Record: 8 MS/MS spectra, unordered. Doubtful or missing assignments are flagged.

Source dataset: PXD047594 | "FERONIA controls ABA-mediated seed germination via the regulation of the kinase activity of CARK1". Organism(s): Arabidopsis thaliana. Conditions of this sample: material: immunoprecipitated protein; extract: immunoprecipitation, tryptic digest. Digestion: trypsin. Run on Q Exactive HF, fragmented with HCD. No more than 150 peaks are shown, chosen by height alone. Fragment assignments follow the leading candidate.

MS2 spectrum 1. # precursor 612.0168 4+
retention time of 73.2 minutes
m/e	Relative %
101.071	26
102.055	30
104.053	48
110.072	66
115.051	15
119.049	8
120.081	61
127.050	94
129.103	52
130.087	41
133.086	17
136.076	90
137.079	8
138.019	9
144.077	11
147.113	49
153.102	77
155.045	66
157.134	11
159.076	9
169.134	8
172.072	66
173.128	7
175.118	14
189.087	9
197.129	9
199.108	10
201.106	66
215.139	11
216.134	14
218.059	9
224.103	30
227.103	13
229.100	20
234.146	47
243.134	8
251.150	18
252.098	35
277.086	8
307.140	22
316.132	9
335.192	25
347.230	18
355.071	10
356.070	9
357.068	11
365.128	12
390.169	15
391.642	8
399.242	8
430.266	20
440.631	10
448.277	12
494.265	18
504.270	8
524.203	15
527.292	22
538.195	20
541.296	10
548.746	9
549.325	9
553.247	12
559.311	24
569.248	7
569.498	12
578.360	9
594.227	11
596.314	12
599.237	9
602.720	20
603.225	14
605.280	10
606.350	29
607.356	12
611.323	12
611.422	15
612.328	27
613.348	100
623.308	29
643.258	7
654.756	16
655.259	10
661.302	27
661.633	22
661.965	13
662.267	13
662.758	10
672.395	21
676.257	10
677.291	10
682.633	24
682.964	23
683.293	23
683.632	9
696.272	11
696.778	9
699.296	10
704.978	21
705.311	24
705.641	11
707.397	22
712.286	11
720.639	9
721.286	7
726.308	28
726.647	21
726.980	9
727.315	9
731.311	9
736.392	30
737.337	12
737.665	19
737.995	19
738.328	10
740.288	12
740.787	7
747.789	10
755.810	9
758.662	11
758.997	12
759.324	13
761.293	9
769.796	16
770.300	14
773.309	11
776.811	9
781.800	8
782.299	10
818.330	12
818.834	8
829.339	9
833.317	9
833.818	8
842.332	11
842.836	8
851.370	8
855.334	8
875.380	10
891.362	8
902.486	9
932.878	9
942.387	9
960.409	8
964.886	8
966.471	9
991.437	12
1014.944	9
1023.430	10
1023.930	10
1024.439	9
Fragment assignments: 147.113 -> y1+, 234.146 -> y2+, 347.230 -> y3+, 494.265 -> y4+, 623.308 -> y5+, 736.392 -> y6+, 966.471 -> y8+, 851.370 -> y14++, 1023.430 -> y17++, 682.633 -> y17+++, 726.308 -> y18+++, 758.662 -> y19+++, 569.248 -> y19++++, 172.072 -> b2+, 602.720 -> b11++, 676.257 -> b12++, 740.288 -> b13++, 855.334 -> b15++, 129.103 -> y1-H2O+, 130.087 -> y1-NH3+, 216.134 -> y2-H2O+, 430.266 -> y4-CH4SO+, 559.311 -> y5-CH4SO+, 672.395 -> y6-CH4SO+, 902.486 -> y8-CH4SO+, 1014.944 -> y17-NH3++, 155.045 -> b2-NH3+, 252.098 -> b3-NH3+, 781.800 -> b14-H2O++, 782.299 -> b14-NH3++, 144.077 -> a2+, 316.132 -> int. PMS, 390.169 -> int. IEM(ox), 101.071 -> immonium Q, 102.055 -> immonium E, 104.053 -> immonium M, 110.072 -> immonium H, 120.081 -> immonium F, 569.498 -> y19++++ M+1, 603.225 -> b11++ M+1, 682.964 -> y17+++ M+1, 683.293 -> y17+++ M+2, 683.632 -> y17+++ M+3, 726.647 -> y18+++ M+1, 726.980 -> y18+++ M+2, 727.315 -> y18+++ M+3, 740.787 -> b13++ M+1, 758.997 -> y19+++ M+1, 1023.930 -> y17++ M+1, 1024.439 -> y17++ M+2
Proposed peptides: {"GNPMSEQGVHEFQTEIEM(ox)LSK and a potassium ion in place of a proton (+37.956 Da), position not fixed by the fragments": "probable, 90%"}

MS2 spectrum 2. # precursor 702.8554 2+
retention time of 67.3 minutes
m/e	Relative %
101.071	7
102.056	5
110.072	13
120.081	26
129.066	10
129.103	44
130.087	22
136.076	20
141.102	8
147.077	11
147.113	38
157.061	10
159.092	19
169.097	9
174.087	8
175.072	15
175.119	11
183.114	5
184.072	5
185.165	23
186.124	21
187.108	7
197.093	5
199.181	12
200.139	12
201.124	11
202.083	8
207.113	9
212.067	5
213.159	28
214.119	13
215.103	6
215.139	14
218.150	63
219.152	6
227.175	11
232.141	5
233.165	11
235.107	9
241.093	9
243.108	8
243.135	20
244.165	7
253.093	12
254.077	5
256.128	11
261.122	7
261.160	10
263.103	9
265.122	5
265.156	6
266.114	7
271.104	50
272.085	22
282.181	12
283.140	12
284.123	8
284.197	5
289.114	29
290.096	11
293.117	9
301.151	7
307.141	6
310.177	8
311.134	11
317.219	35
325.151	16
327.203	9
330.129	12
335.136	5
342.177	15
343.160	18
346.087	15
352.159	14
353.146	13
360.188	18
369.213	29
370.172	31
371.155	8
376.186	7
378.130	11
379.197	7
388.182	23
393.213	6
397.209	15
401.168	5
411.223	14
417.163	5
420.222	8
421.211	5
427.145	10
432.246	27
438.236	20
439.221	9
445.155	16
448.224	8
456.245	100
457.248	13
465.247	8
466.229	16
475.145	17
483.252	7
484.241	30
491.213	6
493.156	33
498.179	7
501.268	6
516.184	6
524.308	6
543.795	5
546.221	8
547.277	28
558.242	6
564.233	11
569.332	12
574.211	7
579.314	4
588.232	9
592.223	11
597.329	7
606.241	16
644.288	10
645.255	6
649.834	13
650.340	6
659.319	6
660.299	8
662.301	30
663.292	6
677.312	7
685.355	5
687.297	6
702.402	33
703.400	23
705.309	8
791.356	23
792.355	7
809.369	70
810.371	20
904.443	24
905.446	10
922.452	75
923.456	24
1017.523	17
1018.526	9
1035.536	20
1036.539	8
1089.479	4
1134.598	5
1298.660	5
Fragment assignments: none
Proposed peptides: unassigned

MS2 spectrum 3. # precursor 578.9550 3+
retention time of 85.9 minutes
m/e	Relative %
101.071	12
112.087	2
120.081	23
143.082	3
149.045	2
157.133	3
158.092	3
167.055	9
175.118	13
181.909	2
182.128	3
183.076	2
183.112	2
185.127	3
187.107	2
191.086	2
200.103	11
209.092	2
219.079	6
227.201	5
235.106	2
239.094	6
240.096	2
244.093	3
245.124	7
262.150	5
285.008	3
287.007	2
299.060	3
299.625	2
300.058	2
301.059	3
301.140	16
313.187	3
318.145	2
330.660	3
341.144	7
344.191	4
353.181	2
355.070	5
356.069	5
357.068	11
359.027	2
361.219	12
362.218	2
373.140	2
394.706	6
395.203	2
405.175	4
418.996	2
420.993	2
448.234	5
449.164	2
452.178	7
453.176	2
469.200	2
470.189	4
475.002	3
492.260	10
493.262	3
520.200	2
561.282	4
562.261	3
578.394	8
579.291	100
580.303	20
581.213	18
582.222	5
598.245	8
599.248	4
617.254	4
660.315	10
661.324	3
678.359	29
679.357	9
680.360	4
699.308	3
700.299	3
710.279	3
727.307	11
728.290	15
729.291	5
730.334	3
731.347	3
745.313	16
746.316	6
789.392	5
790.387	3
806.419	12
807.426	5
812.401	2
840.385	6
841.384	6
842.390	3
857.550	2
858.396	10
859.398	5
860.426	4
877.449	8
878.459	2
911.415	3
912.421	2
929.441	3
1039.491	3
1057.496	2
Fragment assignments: none
Proposed peptides: no confident match

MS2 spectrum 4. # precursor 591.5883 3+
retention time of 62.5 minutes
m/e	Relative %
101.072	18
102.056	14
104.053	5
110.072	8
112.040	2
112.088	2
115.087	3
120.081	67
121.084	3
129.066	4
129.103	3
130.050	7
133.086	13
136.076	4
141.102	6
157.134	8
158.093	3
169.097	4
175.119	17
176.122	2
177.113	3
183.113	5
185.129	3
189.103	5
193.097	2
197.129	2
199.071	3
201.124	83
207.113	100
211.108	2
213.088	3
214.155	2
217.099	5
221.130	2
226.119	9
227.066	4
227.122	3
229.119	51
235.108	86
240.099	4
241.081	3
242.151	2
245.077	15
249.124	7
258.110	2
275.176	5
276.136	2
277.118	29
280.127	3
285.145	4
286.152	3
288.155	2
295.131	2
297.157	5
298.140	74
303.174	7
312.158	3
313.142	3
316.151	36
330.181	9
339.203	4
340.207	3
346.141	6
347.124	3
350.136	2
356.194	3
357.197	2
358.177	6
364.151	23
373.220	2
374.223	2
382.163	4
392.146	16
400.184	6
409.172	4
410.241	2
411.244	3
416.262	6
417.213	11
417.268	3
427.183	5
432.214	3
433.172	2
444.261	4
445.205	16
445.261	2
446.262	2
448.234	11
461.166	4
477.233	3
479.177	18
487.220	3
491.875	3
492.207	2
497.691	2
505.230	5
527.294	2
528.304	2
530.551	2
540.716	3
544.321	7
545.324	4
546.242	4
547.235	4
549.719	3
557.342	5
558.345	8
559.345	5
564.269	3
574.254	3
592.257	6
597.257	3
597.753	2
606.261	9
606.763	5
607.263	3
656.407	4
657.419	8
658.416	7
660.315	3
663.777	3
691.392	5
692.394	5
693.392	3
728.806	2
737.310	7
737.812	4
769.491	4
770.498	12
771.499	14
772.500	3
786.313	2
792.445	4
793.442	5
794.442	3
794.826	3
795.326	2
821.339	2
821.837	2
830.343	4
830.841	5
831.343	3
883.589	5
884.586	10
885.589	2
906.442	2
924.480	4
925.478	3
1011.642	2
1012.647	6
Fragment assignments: 175.119 -> y1+, 448.234 -> y4+, 549.719 -> y10++, 606.261 -> y11++, 663.777 -> y12++, 737.310 -> y13++, 491.875 -> y13+++, 794.826 -> y14++, 830.343 -> y15++, 185.129 -> b2+, 158.093 -> y1-NH3+, 497.691 -> y9-NH3++, 540.716 -> y10-H2O++, 597.257 -> y11-H2O++, 786.313 -> y14-NH3++, 821.339 -> y15-H2O++, 821.837 -> y15-NH3++, 157.134 -> a2+, 101.072 -> immonium Q, 104.053 -> immonium M, 112.088 -> immonium R-NH3, 120.081 -> immonium F, 121.084 -> immonium F M+1, 176.122 -> y1+ M+1, 492.207 -> y13+++ M+1, 597.753 -> y11-H2O++ M+1, 606.763 -> y11++ M+1, 607.263 -> y11++ M+2, 737.812 -> y13++ M+1, 795.326 -> y14++ M+1, 830.841 -> y15++ M+1, 831.343 -> y15++ M+2
Proposed peptides: {"IADFDLSNQAPDMAAR and a calcium ion in place of two protons (+37.947 Da), position not fixed by the fragments": "outside chance, 35%"}

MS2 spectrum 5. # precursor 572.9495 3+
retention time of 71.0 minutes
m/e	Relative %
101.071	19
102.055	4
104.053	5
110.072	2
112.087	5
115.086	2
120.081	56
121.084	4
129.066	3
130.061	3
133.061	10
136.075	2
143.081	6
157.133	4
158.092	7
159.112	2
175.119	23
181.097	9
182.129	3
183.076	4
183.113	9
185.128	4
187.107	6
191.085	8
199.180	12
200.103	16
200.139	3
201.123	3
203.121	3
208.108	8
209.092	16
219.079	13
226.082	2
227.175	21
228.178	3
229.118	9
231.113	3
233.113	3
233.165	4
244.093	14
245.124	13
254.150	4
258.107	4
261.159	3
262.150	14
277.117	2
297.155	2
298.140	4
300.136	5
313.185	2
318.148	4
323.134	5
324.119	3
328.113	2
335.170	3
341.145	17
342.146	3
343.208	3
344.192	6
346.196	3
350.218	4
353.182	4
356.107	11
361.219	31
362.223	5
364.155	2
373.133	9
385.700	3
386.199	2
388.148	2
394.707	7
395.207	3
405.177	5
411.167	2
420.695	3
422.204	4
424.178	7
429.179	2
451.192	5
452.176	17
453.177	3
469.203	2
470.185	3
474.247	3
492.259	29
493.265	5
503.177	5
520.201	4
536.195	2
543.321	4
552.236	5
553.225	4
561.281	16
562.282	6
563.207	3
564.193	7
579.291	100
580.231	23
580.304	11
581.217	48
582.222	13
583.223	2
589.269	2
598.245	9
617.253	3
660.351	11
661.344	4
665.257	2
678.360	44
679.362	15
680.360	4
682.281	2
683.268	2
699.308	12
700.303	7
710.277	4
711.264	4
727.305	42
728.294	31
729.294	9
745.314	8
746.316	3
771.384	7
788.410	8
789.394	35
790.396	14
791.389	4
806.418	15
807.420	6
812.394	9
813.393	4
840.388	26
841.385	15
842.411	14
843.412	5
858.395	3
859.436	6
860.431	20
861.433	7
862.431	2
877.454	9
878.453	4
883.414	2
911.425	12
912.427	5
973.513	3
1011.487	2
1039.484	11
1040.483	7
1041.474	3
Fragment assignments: none
Proposed peptides: unknown

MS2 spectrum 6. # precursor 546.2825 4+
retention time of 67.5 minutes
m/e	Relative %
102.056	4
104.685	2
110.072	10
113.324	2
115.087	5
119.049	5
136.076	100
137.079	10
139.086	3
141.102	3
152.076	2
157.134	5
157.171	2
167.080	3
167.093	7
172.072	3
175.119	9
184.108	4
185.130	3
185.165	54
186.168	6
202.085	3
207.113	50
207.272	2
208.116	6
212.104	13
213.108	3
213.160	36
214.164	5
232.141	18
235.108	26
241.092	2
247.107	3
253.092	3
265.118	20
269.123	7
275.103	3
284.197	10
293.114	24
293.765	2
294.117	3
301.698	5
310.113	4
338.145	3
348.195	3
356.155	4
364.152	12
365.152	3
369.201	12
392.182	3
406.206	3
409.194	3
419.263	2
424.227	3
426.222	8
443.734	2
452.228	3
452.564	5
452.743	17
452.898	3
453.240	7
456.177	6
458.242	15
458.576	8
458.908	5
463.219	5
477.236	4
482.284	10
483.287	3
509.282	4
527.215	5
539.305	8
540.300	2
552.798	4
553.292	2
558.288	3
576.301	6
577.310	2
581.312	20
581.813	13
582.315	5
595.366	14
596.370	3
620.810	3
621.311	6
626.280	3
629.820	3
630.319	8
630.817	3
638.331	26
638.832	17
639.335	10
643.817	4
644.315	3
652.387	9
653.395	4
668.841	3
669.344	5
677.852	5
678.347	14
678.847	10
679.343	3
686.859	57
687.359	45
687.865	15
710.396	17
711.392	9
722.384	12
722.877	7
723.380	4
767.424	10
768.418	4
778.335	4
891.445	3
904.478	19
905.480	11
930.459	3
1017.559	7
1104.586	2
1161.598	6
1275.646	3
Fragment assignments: 175.119 -> y1+, 232.141 -> y2+, 369.201 -> y3+, 482.284 -> y4+, 595.366 -> y5+, 710.396 -> y6+, 904.478 -> y7+, 452.743 -> y7++, 1017.559 -> y8+, 509.282 -> y8++, 1104.586 -> y9+, 552.798 -> y9++, 1161.598 -> y10+, 581.312 -> y10++, 1275.646 -> y11+, 638.331 -> y11++, 686.859 -> y12++, 458.242 -> y12+++, 722.384 -> y13++, 213.160 -> b2+, 284.197 -> b3+, 576.301 -> b5+, 443.734 -> y7-H2O++, 629.820 -> y11-NH3++, 677.852 -> y12-H2O++, 678.347 -> y12-NH3++, 558.288 -> b5-H2O+, 185.165 -> a2+, 157.134 -> int. LA-CO, 172.072 -> int. NG, 184.108 -> int. PN-CO, 185.130 -> int. LA, 207.113 -> int. AY-CO, 212.104 -> int. PN, 235.108 -> int. AY, 265.118 -> int. YE-CO, 269.123 -> int. PNG, 275.103 -> int. YE-H2O, 293.114 -> int. YE, 310.113 -> int. H(cam)D, 348.195 -> int. LAY, 356.155 -> int. PNGS, 364.152 -> int. AYE, 452.228 -> int. GSLH(cam), 456.177 -> int. YEY, 477.236 -> int. LAYE, 527.215 -> int. AYEY, 102.056 -> immonium E, 110.072 -> immonium H, 136.076 -> immonium Y, 137.079 -> immonium Y M+1, 186.168 -> a2+ M+1, 208.116 -> int. AY-CO M+1, 213.108 -> int. PN M+1, 214.164 -> b2+ M+1, 294.117 -> int. YE M+1, 458.576 -> y12+++ M+1, 458.908 -> y12+++ M+2, 483.287 -> y4+ M+1, 577.310 -> b5+ M+1, 581.813 -> y10++ M+1, 582.315 -> y10++ M+2, 596.370 -> y5+ M+1, 638.832 -> y11++ M+1, 639.335 -> y11++ M+2, 678.847 -> y12-NH3++ M+1, 679.343 -> y12-NH3++ M+2, 687.359 -> y12++ M+1, 687.865 -> y12++ M+2, 905.480 -> y7+ M+1
Proposed peptides: {"VLAYEYAPNGSLH(cam)DILHGR": "outside chance, 35%", "VLAYEYAPNGSLHDILH(cam)GR": "outside chance, 35%"}
Positional isomers that this scan does not fully resolve.

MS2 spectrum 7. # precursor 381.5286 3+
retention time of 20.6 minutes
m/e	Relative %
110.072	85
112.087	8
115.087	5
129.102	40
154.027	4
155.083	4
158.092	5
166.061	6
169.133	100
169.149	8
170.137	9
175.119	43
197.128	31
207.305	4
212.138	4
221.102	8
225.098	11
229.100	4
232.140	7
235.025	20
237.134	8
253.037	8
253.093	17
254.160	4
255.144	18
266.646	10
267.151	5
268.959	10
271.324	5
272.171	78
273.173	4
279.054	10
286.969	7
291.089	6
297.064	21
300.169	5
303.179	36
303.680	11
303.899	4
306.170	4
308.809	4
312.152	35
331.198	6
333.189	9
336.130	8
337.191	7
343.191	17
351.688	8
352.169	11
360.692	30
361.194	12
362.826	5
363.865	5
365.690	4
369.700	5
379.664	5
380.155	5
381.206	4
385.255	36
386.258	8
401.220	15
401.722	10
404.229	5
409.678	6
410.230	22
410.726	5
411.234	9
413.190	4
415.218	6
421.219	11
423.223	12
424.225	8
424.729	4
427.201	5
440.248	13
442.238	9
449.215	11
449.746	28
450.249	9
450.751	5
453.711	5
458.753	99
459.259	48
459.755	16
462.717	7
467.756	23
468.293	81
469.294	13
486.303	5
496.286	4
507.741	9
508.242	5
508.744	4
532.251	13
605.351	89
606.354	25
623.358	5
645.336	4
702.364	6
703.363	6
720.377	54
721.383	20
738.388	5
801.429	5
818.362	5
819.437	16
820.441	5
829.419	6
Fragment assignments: 175.119 -> y1+, 272.171 -> y2+, 385.255 -> y3+, 352.169 -> y5++, 818.362 -> y6+, 409.678 -> y6++, 507.741 -> y8++, 440.248 -> b4+, 379.664 -> b6++, 158.092 -> y1-NH3+, 254.160 -> y2-H2O+, 255.144 -> y2-NH3+, 468.293 -> y4-H3PO4+, 605.351 -> y5-H3PO4+, 303.179 -> y5-H3PO4++, 720.377 -> y6-H3PO4+, 360.692 -> y6-H3PO4++, 819.437 -> y7-H3PO4+, 410.230 -> y7-H3PO4++, 458.753 -> y8-H3PO4++, 423.223 -> b4-NH3+, 427.201 -> b7-H2O++, 169.133 -> int. PV-CO, 197.128 -> int. PV, 225.098 -> int. DH-CO, 253.093 -> int. DH, 312.152 -> int. PVD, 449.215 -> int. PVDH, 110.072 -> immonium H, 112.087 -> immonium R-NH3, 170.137 -> int. PV-CO M+1, 273.173 -> y2+ M+1, 303.680 -> y5-H3PO4++ M+1, 361.194 -> y6-H3PO4++ M+1, 386.258 -> y3+ M+1, 459.259 -> y8-H3PO4++ M+1, 469.294 -> y4-H3PO4+ M+1, 508.242 -> y8++ M+1, 508.744 -> y8++ M+2, 606.354 -> y5-H3PO4+ M+1, 721.383 -> y6-H3PO4+ M+1, 820.441 -> y7-H3PO4+ M+1
Proposed peptides: {"KPVDHT(ph)LPR": "secure, 99%"}

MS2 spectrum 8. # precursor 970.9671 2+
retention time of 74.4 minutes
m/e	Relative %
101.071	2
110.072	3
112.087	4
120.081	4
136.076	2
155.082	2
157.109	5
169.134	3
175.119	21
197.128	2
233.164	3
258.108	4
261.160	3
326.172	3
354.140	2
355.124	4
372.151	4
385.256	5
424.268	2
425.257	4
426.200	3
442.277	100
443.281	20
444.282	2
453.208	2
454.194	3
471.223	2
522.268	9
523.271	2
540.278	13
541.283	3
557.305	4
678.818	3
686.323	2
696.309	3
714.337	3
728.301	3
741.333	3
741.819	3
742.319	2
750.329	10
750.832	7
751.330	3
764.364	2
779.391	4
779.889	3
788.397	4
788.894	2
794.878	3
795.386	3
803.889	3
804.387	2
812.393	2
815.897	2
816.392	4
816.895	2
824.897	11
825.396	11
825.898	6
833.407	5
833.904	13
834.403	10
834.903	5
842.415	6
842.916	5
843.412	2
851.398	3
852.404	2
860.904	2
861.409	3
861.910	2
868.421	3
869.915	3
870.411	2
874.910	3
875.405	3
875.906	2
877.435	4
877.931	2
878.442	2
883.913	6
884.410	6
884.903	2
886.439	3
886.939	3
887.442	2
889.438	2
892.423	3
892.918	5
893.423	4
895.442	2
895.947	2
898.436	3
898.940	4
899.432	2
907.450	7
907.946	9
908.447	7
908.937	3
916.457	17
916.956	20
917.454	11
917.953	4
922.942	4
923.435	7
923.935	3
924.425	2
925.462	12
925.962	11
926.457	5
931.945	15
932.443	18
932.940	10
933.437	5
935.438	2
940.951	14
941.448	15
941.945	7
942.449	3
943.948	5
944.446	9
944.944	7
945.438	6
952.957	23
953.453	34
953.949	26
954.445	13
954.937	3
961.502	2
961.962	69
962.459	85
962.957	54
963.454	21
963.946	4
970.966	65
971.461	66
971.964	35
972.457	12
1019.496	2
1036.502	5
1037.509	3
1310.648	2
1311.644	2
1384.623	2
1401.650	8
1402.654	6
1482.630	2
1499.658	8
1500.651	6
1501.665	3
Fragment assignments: none
Proposed peptides: unknown